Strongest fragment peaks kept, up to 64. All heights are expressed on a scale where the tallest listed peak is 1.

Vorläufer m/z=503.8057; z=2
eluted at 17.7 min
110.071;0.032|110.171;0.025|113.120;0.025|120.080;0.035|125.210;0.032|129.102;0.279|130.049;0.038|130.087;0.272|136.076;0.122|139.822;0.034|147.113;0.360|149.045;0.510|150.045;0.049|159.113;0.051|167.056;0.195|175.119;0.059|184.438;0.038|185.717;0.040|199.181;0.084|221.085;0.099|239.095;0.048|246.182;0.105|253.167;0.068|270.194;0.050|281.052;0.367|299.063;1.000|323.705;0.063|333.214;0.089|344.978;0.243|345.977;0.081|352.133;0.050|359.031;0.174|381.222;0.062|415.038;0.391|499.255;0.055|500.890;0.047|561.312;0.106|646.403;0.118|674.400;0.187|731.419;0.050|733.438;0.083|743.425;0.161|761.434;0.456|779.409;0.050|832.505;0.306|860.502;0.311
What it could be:
  LRQYISVK (98%)
Mods: none
Formula: C46H79N13O12
Mass error: -0.3 ppm
Matched intensity: 44%
Backbone bonds with an ion: 5 of 7
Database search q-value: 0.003
Source protein: Ribosomal RNA processing protein 1 homolog B (RRP1B, Q14684)
Measured neutral mass: 1005.597 Da
Fragment matches: y1 = 147.113 | y2 = 246.182 | y3 = 333.214 | b2 = 270.194 | b4 = 561.312 | b5 = 674.400 | b6 = 761.434 | b6(2+) = 381.222 | b7 = 860.502 | y1-H2O = 129.102 | y1-NH3 = 130.087 | b2-NH3 = 253.167 | b6-H2O = 743.425 | a5 = 646.403 | a6 = 733.438 | a7 = 832.505 | immonium Y = 136.076

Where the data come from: The sample material stems from Homo sapiens. Sample conditions: strain: RPMI8226; material: myeloma cell line immunoprecipitate; genotype: transfected with HA-EZH2 plasmid; treatment: anti-HA immunoprecipitation (bait HA-EZH2); extract: anti-HA immunoprecipitate, SDS-PAGE gel band, trypsin digest. The sample was digested using trypsin. Precursors were fragmented using HCD; instrument: LTQ Orbitrap.